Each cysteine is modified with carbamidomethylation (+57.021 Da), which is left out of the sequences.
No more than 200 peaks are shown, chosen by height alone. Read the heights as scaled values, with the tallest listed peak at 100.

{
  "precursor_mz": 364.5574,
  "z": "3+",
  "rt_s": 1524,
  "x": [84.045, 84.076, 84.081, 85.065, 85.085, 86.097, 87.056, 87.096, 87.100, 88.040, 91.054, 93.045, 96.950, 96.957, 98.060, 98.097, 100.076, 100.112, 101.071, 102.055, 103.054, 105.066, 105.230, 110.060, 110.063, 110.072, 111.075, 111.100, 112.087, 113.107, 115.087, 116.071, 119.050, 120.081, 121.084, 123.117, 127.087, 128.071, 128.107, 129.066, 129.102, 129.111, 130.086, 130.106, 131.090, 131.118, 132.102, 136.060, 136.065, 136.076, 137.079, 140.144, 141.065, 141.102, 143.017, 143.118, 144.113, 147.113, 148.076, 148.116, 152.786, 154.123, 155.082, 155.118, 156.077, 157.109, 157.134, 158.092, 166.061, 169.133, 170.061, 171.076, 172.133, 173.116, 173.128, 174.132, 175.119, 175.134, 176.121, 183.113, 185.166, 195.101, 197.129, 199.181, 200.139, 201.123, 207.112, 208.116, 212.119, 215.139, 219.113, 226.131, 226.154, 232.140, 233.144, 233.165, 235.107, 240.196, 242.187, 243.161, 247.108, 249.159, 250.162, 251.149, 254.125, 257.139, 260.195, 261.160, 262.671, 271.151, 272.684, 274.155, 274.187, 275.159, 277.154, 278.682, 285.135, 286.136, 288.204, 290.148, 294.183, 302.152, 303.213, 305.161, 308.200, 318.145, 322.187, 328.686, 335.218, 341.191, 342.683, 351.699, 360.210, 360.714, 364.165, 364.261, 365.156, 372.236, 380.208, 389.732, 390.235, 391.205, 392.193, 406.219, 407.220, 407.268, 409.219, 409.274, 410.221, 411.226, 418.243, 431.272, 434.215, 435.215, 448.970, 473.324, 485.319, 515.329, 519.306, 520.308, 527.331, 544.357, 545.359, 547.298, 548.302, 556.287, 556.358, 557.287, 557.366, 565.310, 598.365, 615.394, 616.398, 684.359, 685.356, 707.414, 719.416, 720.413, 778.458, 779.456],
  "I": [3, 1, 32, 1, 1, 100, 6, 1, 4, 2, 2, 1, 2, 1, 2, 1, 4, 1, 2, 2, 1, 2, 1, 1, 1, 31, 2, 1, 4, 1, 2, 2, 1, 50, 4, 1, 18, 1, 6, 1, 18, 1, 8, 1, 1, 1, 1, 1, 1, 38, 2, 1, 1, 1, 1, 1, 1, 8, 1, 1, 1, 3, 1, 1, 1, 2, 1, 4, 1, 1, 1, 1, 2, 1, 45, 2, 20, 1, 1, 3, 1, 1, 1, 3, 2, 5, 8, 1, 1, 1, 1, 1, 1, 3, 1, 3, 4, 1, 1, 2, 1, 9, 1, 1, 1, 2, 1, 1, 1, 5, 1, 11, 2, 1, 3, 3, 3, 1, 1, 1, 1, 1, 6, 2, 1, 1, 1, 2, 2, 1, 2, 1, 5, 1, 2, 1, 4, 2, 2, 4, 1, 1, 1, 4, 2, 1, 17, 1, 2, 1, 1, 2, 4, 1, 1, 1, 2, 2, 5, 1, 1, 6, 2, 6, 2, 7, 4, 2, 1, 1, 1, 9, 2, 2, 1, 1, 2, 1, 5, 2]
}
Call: KRSIAEIFK
How sure: 90%
Modified residues: none; Elemental formula: C50H86N14O13; Monoisotopic mass: 1090.6499 Da; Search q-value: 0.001; Observed mass: 1090.650 Da
Matched peaks: 86.097 (L/I immonium), 120.081 (F immonium), 84.081 (K-NH3 immonium), 129.102 (y1-H2O), 130.086 (y1-NH3), 147.113 (y1), 87.100 (L/I immonium isotope), 121.084 (F immonium isotope), 556.358 (b5), 112.087 (R-NH3 immonium), 84.045 (E-H2O immonium), 278.682 (b5++), 277.154 (y2-NH3), 485.319 (b4), 372.236 (b3), 243.161 (b4++), 102.055 (E immonium), 294.183 (y2), 148.116 (y1 isotope), 407.268 (y3), 557.366 (b5 isotope), 85.085 (K-NH3 immonium isotope), 130.106 (y1-H2O isotope), 131.090 (y1-NH3 isotope)

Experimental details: Protein digestion was performed with trypsin. The method of fragmentation was HCD.